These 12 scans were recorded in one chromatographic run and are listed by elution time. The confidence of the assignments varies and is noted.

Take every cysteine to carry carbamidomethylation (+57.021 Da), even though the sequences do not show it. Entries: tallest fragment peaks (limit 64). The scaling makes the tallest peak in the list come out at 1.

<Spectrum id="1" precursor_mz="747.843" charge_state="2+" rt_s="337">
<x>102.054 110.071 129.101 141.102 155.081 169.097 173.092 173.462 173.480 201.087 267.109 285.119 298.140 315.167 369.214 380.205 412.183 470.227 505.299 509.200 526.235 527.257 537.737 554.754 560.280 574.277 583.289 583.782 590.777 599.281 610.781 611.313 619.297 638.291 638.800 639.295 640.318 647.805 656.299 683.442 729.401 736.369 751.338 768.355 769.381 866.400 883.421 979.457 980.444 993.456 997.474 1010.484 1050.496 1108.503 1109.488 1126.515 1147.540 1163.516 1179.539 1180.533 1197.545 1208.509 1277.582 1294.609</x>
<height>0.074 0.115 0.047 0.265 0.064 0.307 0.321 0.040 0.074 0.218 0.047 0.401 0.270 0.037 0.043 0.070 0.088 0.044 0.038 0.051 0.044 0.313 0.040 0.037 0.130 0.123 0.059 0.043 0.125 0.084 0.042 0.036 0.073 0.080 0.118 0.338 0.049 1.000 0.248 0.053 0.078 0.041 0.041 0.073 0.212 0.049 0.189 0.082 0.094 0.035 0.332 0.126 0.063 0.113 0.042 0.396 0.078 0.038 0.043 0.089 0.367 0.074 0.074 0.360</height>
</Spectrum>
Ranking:
#1 AEPAENNLEK(gg)HE [very high, 99%]
Share of listed intensity explained: 78%
Fragment assignments: y10^2 = 647.805; y2 = 285.119; y8 = 1126.515; y9 = 1197.545; y10 = 1294.609; y10-17^2 = 639.295; y7 = 997.474; a2 = 173.092; y3 = 527.257; internal PA = 169.097; b3 = 298.140; internal PA-28 = 141.102; y4 = 656.299; b2 = 201.087; y5 = 769.381; y6 = 883.421; y10-18^2 = 638.800; H immonium = 110.071; y8-18 = 1108.503; y7-17 = 980.444; y9-17 = 1180.533; internal PAEN = 412.183; y9^2 = 599.281; y7-18 = 979.457; y4-18 = 638.291; y10-17 = 1277.582; E immonium = 102.054; internal K(gg)H = 380.205; y6-17 = 866.400; y2-18 = 267.109; y9-18 = 1179.539; y8-17 = 1109.488; y8-18^2 = 554.754

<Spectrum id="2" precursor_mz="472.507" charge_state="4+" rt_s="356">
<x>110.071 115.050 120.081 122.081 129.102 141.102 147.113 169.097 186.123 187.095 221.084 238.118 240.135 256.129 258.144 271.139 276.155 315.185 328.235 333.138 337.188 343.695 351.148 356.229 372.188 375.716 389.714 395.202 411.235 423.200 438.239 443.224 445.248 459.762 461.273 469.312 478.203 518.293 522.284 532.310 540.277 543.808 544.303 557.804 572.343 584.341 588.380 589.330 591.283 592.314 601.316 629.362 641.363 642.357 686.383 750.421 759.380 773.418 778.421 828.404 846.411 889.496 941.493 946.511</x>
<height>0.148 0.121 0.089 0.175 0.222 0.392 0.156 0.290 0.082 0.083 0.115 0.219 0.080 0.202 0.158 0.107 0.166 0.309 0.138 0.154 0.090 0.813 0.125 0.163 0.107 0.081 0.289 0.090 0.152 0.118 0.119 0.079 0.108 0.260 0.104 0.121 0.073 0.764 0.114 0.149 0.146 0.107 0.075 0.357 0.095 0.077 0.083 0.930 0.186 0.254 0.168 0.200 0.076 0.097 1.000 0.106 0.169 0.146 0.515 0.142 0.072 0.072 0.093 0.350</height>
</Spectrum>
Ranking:
#1 K(gg)LLDGHPAPASPAK(gg)EK [very low, 30%]
Fragment assignments: y5 = 686.383; y4 = 589.330; y5^2 = 343.695; y3 = 518.293; b6 = 778.421; internal PA-28 = 141.102; b10^2 = 557.804; b8 = 946.511; internal PA = 169.097; b6^2 = 389.714; b11-18^2 = 592.314; y1-18 = 129.102; internal PAS-18 = 238.118; internal PAS = 256.129; b11^2 = 601.316; y2 = 276.155; b2 = 356.229; y2-18 = 258.144; y1 = 147.113; internal PAK(gg) = 411.235; H immonium = 110.071; internal PAK(gg)E = 540.277; y6 = 773.418; a2 = 328.235; b3 = 469.312; b7^2 = 438.239; internal LDGH = 423.200; b9^2 = 522.284; internal K(gg)E = 372.188; a6 = 750.421; internal PAPA = 337.188; internal APA = 240.135; internal AK(gg)E = 443.224; b4 = 584.341; b5 = 641.363

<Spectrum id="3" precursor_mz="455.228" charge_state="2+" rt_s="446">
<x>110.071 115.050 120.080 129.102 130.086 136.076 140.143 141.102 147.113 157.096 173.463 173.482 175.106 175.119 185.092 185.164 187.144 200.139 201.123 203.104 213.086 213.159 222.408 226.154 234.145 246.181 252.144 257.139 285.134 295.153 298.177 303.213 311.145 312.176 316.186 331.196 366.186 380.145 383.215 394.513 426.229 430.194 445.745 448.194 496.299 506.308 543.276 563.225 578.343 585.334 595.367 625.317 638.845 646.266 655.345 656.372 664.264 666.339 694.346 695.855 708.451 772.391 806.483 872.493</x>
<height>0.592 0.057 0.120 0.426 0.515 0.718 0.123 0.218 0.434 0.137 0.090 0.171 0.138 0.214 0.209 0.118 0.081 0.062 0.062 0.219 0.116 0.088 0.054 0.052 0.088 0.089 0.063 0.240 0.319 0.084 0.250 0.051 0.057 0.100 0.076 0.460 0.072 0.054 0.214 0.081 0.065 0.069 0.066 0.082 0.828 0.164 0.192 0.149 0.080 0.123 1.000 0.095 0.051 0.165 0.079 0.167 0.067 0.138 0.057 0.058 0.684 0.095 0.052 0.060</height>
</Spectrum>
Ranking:
#1 HFYDTVK [very high, 99%]
Share of listed intensity explained: 36%
Fragment assignments: Y immonium = 136.076; H immonium = 110.071; y1-17 = 130.086; y1 = 147.113; y1-18 = 129.102; b2 = 285.134; a2 = 257.139; b5-18 = 646.266; b4 = 563.225; F immonium = 120.080; y6 = 772.391; y5 = 625.317; y2 = 246.181; b3 = 448.194; b3-18 = 430.194; b5 = 664.264; internal YDT = 380.145

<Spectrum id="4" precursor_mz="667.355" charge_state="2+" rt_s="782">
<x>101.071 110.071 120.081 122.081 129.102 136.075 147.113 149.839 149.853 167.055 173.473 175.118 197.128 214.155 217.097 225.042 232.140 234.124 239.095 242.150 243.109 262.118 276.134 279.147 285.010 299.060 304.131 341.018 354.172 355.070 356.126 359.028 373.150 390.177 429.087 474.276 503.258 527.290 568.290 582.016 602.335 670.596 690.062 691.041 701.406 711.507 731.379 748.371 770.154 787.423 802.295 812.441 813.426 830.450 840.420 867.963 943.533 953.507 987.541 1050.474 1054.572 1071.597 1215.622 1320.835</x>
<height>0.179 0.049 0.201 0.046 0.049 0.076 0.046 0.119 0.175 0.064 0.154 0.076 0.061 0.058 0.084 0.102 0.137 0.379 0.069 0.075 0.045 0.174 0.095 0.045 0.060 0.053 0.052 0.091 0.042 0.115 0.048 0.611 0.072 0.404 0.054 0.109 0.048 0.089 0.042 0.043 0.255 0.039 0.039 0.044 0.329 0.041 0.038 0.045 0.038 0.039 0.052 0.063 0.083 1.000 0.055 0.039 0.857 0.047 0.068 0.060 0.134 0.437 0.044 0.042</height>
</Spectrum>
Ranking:
#1 NFQIEVQK(gg)GR via the M+1 peak [very high, 99%]
Share of listed intensity explained: 63%
Fragment assignments: y6 = 830.450; y7 = 943.533; y8 = 1071.597; b3 = 390.177; a2 = 234.124; y5 = 701.406; y4 = 602.335; F immonium = 120.081; Q immonium = 101.071; b2 = 262.118; y2 = 232.140; y8-17 = 1054.572; y3 = 474.276; internal FQ = 276.134; y8-18^2 = 527.290; y6-17 = 813.426; y1 = 175.118; internal QI = 242.150; b3-17 = 373.150; y6-18 = 812.441; internal QI-28 = 214.155; b4 = 503.258; b6 = 731.379

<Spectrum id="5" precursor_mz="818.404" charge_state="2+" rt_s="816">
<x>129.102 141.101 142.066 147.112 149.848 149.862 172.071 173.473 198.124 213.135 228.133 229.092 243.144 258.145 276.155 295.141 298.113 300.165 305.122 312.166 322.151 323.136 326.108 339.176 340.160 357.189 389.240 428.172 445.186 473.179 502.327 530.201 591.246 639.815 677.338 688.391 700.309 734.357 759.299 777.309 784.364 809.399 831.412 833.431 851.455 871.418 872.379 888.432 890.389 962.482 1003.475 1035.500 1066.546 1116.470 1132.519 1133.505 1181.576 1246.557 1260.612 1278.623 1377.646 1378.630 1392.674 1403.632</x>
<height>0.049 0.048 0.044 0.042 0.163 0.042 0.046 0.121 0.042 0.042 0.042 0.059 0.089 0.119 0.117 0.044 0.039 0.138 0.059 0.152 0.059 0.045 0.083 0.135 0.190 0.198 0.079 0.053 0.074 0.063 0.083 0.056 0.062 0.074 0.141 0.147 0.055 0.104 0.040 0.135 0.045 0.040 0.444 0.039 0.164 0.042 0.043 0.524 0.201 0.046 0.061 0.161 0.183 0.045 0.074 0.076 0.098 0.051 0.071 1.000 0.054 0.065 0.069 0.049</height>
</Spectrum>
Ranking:
#1 K(gg)NPDSQYGELIEK via the M+1 peak [very high, 99%]
Share of listed intensity explained: 46%
Fragment assignments: y11 = 1278.623; b2 = 357.189; b2-17 = 340.160; y9 = 1066.546; y7 = 851.455; y6 = 688.391; b2-18 = 339.176; y2-18 = 258.145; y2 = 276.155; y10 = 1181.576; y4 = 502.327; y3 = 389.240; b9 = 1133.505; y11^2 = 639.815; y11-18 = 1260.612; y12 = 1392.674; internal PDSQY = 591.246; b10 = 1246.557; y1-18 = 129.102; y8-17 = 962.482; b9-17 = 1116.470; b6 = 784.364; y1 = 147.112; prec-17^2 = 809.399; y7-18 = 833.431

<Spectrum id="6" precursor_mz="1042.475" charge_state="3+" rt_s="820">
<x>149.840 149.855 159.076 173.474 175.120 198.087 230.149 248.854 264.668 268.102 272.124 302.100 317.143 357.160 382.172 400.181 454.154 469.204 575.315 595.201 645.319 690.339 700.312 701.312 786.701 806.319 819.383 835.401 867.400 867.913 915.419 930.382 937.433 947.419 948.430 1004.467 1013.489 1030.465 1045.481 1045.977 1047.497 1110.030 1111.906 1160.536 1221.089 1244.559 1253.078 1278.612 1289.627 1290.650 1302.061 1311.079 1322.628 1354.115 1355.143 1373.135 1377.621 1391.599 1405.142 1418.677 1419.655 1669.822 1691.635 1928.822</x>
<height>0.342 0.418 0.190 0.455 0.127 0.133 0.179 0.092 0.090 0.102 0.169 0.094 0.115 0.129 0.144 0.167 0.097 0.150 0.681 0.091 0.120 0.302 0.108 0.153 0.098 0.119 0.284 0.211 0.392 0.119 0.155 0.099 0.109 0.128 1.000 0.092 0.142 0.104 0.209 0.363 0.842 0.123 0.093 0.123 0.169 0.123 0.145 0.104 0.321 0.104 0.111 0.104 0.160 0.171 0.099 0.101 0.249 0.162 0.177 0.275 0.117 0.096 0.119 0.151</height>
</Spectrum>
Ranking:
#1 ASGTTSN(deam)GETKPVCPAM(ox)EK(gg)VEEDGTLER via the M+1 peak [high, 90%]
Share of listed intensity explained: 60%
Fragment assignments: y8 = 948.430; y9 = 1047.497; y5 = 575.315; y14^2 = 867.400; y17^2 13C = 1045.977; y10 = 1289.627; y6 = 690.339; y7 = 819.383; y11 = 1418.677; y14-64^2 = 835.401; y17^2 = 1045.481; b2 = 159.076; internal TK = 230.149; y23^2 = 1354.115; y21-64^2 = 1221.089; b5-18 = 400.181; b14 = 1391.599; y15-64^2 = 915.419; y21^2 = 1253.078; b3-18 = 198.087; internal PVC = 357.160; y15^2 = 947.419; y1 = 175.120; y21-17^2 = 1244.559; y10^2 = 645.319; b9 = 806.319; b4 = 317.143; y22-17^2 = 1302.061; y9-17 = 1030.465; internal N(deam)GE = 302.100

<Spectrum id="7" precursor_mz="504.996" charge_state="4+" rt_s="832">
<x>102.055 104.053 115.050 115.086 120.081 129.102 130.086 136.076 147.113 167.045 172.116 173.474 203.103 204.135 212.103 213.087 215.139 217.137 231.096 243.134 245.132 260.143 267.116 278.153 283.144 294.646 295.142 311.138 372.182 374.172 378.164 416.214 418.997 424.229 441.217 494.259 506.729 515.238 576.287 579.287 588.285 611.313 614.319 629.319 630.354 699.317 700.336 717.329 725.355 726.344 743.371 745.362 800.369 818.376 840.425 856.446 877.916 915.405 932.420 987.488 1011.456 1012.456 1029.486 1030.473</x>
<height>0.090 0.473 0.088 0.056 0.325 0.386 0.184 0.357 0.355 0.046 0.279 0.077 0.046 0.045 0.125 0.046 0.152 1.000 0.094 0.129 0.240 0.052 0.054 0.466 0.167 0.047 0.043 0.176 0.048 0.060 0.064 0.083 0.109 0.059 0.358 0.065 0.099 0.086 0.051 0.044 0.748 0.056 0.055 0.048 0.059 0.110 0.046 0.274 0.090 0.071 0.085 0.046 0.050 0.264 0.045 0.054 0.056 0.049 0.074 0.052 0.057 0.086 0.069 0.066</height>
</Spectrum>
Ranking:
#1 MLEEK(gg)KNPNTEFYMK via the M+1 peak [low, 55%]
#2 MLEEKK(gg)NPNTEFYMK via the M+1 peak [low, 40%]
Same sequence; the site is what is uncertain.
Fragment assignments for the leading candidate: a2 = 217.137; y4 = 588.285; M immonium = 104.053; y2 = 278.153; y1-18 = 129.102; y3 = 441.217; Y immonium = 136.076; y1 = 147.113; F immonium = 120.081; y5 = 717.329; y6 = 818.376; b2 = 245.132; y1-17 = 130.086; internal FY = 311.138; internal FY-28 = 283.144; internal LE-28 = 215.139; internal LE = 243.134; internal NP = 212.103; y5-18 = 699.317; y8-17^2 = 506.729; internal TE = 231.096; E immonium = 102.055; y8^2 = 515.238; y8-18 13C = 1012.456; y7 = 932.420; internal TEF = 378.164; b3 = 374.172; y8-18 = 1011.456; b7 = 987.488; y2-18 = 260.143; y6-18 = 800.369; y4^2 = 294.646; b5 = 745.362; internal TE-28 = 203.103; internal TE-18 = 213.087

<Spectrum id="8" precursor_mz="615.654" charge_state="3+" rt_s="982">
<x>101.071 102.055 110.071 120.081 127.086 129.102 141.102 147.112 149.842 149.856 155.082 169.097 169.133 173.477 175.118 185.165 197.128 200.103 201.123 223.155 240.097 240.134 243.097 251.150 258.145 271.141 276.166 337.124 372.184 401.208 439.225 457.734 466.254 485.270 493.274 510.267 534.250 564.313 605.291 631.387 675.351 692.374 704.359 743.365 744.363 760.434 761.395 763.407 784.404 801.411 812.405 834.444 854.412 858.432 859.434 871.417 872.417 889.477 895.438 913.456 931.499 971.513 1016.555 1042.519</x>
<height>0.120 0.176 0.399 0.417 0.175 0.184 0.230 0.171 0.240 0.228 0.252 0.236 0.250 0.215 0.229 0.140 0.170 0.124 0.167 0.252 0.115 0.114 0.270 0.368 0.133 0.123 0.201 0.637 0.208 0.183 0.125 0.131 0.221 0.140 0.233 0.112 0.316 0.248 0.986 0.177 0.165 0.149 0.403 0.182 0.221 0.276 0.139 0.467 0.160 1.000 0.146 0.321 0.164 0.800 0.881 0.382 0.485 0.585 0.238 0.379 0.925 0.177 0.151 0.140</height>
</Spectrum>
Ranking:
#1 HLGK(gg)DFTPAAQAAFQK via the M+1 peak [very high, 99%]
Share of listed intensity explained: 33%
Fragment assignments: y9 = 931.499; y7 = 763.407; F immonium = 120.081; H immonium = 110.071; b7 = 913.456; b2 = 251.150; y8 = 834.444; a2 = 223.155; y5 = 564.313; b7-18 = 895.438; y4 = 493.274; y9^2 = 466.254; y1-18 = 129.102; y1 = 147.112; y6-17 = 675.351; y6 = 692.374; b6 = 812.405; y2-17 = 258.145; y9-17^2 = 457.734; internal AAQ = 271.141; Q immonium = 101.071; internal PAA = 240.134; internal PAAQAA = 510.267

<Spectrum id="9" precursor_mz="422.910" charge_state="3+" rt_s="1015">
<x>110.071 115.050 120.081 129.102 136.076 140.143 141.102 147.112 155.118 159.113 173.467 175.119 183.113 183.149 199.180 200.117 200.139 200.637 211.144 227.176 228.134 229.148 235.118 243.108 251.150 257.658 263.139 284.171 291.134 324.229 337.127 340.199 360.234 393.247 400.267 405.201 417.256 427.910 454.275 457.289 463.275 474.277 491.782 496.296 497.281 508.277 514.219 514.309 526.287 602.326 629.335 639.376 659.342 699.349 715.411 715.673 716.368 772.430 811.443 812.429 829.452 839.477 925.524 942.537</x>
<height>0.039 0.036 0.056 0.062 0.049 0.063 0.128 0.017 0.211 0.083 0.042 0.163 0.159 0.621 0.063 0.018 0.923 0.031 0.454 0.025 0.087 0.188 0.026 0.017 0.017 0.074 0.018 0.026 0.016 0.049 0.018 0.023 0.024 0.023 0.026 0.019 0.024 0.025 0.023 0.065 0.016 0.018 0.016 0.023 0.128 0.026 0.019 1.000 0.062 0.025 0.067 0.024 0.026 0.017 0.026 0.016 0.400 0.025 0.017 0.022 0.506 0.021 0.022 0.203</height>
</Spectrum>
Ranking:
#1 NIPLISDPK(gg)R [very high, 99%]
Share of listed intensity explained: 73%
Fragment assignments: y3 = 514.309; a2 = 200.139; internal IP-28 = 183.149; y6 = 829.452; internal IP = 211.144; y5 = 716.368; y7 = 942.537; y1 = 175.119; y3-17 = 497.281; b2 = 228.134; y3^2 = 257.658; y4 = 629.335; internal LI-28 = 199.180; internal PLISD = 526.287; internal IPL = 324.229; internal LI = 227.176; y2 = 417.256; y3-18 = 496.296; internal PK(gg) = 340.199; y6-17 = 812.429; y6-18 = 811.443

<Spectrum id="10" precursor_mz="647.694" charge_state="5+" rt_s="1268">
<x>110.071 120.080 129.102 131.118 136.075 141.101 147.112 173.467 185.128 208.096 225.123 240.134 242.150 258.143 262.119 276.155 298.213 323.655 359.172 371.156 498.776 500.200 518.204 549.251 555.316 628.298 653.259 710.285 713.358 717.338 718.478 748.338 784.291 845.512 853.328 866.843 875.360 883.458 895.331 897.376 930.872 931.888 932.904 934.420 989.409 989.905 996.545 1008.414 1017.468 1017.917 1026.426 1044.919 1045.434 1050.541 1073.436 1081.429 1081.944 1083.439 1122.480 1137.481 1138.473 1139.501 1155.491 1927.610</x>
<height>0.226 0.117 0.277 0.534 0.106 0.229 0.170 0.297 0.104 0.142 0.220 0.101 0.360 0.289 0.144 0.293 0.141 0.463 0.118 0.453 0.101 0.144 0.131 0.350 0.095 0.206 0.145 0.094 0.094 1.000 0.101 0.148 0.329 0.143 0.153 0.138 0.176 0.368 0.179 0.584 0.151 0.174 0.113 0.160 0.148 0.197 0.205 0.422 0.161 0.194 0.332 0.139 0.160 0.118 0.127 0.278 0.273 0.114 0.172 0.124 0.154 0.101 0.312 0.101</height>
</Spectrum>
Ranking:
#1 LQN(deam)GDLDHMIPQHCNSELDGK(gg)APGTDEK [moderate, 70%]
#2 LQNGDLDHMIPQHCN(deam)SELDGK(gg)APGTDEK [very low, 15%]
Fragment assignments for the leading candidate: y7 = 717.338; y6^2 = 323.655; internal PGTD = 371.156; b9-17 = 1008.414; b2 = 242.150; y5 = 549.251; y2 = 276.155; y2-18 = 258.143; y1-18 = 129.102; H immonium = 110.071; b2-17 = 225.123; y6-18 = 628.298; y1 = 147.112; b20^2 = 1138.473; internal PGTDE = 500.200; y7^2 = 359.172

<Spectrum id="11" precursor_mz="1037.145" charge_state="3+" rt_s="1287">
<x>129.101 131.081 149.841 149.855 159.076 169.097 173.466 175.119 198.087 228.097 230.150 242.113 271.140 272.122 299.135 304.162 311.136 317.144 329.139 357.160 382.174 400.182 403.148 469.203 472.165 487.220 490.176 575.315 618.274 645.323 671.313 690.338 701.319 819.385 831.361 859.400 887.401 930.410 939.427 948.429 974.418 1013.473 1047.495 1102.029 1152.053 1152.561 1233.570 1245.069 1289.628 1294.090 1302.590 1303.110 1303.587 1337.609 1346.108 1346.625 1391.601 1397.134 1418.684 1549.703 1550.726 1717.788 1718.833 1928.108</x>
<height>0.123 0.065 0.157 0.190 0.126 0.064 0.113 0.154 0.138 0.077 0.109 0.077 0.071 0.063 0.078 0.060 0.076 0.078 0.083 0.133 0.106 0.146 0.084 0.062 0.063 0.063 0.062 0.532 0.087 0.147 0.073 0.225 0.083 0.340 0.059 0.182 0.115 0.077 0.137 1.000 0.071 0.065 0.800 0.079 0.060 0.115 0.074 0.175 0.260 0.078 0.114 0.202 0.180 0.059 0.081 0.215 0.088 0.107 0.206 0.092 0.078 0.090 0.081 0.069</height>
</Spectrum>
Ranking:
#1 ASGTTSN(deam)GETKPVCPAMEK(gg)VEEDGTLER via the M+1 peak [high, 90%]
Share of listed intensity explained: 68%
Fragment assignments: y8 = 948.429; y9 = 1047.495; y5 = 575.315; y7 = 819.385; y10 = 1289.628; y6 = 690.338; y11 = 1418.684; y14^2 = 859.400; y21^2 = 1245.069; y1 = 175.119; y10^2 = 645.323; b5-18 = 400.182; b3-18 = 198.087; y15^2 = 939.427; internal PVC = 357.160; b2 = 159.076; y19^2 13C = 1152.561; y22^2 = 1302.590; internal TK = 230.150; y12 = 1549.703; y14 = 1717.788; b14 = 1391.601; y11-17^2 = 701.319; y23^2 = 1346.108; b4 = 317.144; b4-18 = 299.135; y22-17^2 = 1294.090; y8-18 = 930.410; internal PAMEK(gg) = 671.313; a2 = 131.081; internal PA = 169.097; b6-18 = 487.220; y2 = 304.162; y19^2 = 1152.053; b25-18^2 = 1337.609

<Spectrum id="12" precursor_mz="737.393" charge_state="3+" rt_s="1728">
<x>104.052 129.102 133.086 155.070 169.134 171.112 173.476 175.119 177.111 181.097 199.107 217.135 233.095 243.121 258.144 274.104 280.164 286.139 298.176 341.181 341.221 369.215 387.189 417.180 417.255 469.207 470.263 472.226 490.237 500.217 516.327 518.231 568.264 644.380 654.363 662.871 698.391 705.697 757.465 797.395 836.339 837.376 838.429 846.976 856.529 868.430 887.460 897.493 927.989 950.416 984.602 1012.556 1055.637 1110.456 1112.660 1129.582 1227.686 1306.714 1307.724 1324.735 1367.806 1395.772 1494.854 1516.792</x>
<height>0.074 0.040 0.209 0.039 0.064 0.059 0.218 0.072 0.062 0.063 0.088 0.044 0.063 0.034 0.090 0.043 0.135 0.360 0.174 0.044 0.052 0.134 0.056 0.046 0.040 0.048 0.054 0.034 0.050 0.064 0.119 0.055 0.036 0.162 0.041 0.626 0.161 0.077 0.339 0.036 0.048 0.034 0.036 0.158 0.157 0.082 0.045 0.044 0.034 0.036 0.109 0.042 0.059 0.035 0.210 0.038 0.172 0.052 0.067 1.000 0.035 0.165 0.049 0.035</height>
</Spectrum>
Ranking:
#1 DGLMTPTVAPN(deam)GAQVLQVK(gg)R [high, 90%]
Share of listed intensity explained: 78%
Fragment assignments: y11 = 1324.735; y11^2 = 662.871; b3 = 286.139; y5 = 757.465; y9 = 1112.660; internal PTV = 298.176; y10 = 1227.686; y12 = 1395.772; y4 = 644.380; y12^2 = 698.391; y15^2 = 846.976; y6 = 856.529; internal PTV-18 = 280.164; internal PTVA = 369.215; y3 = 516.327; y7 = 984.602; a3 = 258.144; internal TP = 199.107; b9-18 = 868.430; M immonium = 104.052; y1 = 175.119; y11-17 = 1307.724; b5-18 = 500.217; internal TP-18 = 181.097; internal MT = 233.095; internal GL = 171.112; y8 = 1055.637; b5 = 518.231; internal QVL = 341.221; a5 = 490.237; y13 = 1494.854; internal PN(deam)GAQ = 469.207; b4 = 417.180; y16^2 = 897.493; y11-17^2 = 654.363; y2 = 417.255; b8-18 = 797.395

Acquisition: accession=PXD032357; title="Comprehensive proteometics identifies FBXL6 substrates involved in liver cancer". Species sampled: Mus musculus. Experimental condition: material: liver tissue; health: hepatocellular carcinoma. Peptides were generated by digestion with trypsin. Acquired on Orbitrap Fusion with HCD.